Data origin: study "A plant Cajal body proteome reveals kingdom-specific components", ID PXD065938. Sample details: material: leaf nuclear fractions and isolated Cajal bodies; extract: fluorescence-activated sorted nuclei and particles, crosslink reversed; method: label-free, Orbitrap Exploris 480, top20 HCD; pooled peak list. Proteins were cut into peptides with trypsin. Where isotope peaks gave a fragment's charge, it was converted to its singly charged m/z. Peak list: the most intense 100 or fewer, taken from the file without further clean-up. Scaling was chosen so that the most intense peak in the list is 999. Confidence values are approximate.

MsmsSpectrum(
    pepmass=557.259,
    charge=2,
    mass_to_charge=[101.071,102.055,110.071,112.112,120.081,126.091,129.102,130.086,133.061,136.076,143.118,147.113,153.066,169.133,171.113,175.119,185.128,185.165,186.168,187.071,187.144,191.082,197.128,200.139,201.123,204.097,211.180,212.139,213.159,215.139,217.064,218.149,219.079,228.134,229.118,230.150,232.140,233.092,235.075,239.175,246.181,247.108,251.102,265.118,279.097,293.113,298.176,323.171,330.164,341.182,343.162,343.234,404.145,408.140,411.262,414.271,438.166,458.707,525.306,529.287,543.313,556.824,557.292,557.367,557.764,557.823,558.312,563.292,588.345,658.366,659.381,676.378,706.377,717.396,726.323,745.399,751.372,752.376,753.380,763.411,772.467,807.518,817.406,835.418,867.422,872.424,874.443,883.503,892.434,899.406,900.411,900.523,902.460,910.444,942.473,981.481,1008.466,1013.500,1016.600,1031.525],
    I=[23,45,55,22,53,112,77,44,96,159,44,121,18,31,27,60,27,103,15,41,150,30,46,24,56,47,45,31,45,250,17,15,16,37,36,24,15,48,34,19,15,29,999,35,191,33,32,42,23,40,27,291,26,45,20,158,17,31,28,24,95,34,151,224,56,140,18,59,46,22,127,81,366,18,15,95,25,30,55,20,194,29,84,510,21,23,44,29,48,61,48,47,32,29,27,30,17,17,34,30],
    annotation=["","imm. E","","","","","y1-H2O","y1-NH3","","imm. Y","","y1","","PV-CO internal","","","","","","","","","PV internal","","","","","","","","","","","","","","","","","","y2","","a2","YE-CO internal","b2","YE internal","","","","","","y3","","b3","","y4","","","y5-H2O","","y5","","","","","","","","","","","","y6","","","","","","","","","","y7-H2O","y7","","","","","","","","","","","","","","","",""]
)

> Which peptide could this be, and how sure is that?
DYEYEAPVK
Confidence in the match: high
Alternatives: none

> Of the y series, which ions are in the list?
y1, y2, y3, y4, y5, y6 and y7.

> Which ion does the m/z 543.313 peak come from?
Peak at m/z 543.313, assigned y5: the last 5 residues (EAPVK), charge 1+.

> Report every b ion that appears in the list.
b2 and b3.

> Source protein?
Protease Do-like 9 (LOC104240973, A0A1U7XTB3, Nicotiana sylvestris), residues 461 to 469; it is shared, with other genes numbering 2.